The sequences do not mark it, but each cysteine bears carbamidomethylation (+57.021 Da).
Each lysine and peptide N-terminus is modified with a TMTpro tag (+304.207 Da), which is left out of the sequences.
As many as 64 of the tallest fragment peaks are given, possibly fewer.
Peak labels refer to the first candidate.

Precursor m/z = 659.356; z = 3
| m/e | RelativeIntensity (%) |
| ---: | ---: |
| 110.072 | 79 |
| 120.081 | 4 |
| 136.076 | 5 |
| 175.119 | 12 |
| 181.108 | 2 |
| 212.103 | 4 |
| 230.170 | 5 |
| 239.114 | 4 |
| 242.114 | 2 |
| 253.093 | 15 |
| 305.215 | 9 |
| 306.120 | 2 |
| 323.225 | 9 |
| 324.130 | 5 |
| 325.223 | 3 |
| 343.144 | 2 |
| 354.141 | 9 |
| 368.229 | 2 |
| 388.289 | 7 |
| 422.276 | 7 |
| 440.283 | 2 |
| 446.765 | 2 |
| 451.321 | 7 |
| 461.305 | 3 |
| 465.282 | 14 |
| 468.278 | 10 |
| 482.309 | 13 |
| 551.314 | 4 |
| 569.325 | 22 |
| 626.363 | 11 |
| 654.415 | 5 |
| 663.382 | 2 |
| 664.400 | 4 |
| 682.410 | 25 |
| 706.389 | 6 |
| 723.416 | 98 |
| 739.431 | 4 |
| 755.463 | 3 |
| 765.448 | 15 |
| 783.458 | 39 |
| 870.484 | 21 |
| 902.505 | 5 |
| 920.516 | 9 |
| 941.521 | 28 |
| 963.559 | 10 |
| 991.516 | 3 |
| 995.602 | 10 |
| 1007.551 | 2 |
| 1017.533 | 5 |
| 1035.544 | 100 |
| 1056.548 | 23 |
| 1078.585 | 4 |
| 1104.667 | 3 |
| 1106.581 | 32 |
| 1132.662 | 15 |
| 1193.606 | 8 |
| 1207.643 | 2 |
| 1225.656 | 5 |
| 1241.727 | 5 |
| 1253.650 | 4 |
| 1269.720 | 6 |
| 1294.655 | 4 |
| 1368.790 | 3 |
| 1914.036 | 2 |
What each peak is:
175.119: y1
482.309: y4
626.363: y6
723.416: y7
870.484: y8
941.521: y9
1056.548: y10
1193.606: y11
1294.655: y12
468.278: b1
569.325: b2
682.410: b3
783.458: b4
920.516: b5
1035.544: b6
1106.581: b7
1253.650: b8
368.229: y3-NH3
465.282: y4-NH3
706.389: y7-NH3
551.314: b2-H2O
664.400: b3-H2O
765.448: b4-H2O
902.505: b5-H2O
1017.533: b6-H2O
440.283: a1
654.415: a3
755.463: a4
1007.551: a6
1078.585: a7
1225.656: a8
239.114: internal TH
242.114: internal PGS
253.093: internal HD
324.130: internal HDA
354.141: internal THD
110.072: imm(H)
120.081: imm(F)
136.076: imm(Y)
305.215: cleaved tag
Best candidate: YTITHDAFPGSPPLR
Posterior probability: 99%
PTMs: only the fixed ones
Calculated monoisotopic mass: 1975.0488 Da
Share of listed intensity explained: 85%
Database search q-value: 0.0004
Protein's organism: Python bivittatus
Precursor neutral mass: 1975.046 Da
Stretches of unproven order: G10-S11, P12-L14

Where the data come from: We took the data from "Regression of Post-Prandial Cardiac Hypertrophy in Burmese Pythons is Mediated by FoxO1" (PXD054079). Sample from Python bivittatus. Sample conditions: material: heart ventricle tissue; mixed: pooled feeding timepoints (TMT multiplex). For digestion, trypsin was used. The mass spectrometer was Q Exactive HF-X. The peak lists were processed by MaxQuant, which moves fragments of known charge to their 1+ m/z.